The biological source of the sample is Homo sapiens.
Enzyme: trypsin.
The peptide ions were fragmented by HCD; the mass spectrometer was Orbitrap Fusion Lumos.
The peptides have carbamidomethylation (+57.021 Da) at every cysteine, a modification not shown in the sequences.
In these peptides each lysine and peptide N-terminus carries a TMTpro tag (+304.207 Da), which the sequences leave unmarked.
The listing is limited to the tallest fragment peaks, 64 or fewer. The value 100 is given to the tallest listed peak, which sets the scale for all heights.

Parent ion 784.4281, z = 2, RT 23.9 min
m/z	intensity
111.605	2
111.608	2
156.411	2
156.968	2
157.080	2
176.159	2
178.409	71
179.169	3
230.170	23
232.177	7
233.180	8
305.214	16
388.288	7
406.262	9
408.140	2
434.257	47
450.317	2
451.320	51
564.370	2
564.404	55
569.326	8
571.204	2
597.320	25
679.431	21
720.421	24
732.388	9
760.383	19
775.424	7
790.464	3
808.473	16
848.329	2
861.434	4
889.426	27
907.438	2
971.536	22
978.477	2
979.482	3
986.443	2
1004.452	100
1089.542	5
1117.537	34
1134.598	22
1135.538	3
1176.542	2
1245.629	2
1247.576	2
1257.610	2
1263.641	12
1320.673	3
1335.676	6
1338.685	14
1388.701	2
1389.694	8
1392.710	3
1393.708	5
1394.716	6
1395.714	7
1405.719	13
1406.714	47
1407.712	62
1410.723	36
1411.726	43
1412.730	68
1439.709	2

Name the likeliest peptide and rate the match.
EYYEDIK
Confidence in the match: very high

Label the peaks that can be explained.
1004.45  b5
564.40  y2
451.32  y1
434.26  b1
1117.54  b6
889.43  b4
597.32  b2
1134.60  y6
971.54  y5
679.43  y3
760.38  b3
808.47  y4
305.21  intact tag
732.39  a3
406.26  a1
569.33  a2
775.42  prec-H2O^2+
1089.54  a6
861.43  a4
790.46  y4-H2O
571.20  internal YYED
986.44  b5-H2O
408.14  internal YED

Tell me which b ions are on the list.
b1, b2, b3, b4, b5 and b6.

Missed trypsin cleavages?
None were missed.

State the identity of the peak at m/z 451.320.
m/z 451.320 is assigned as y1, that is, the last residue (K), charge 1+.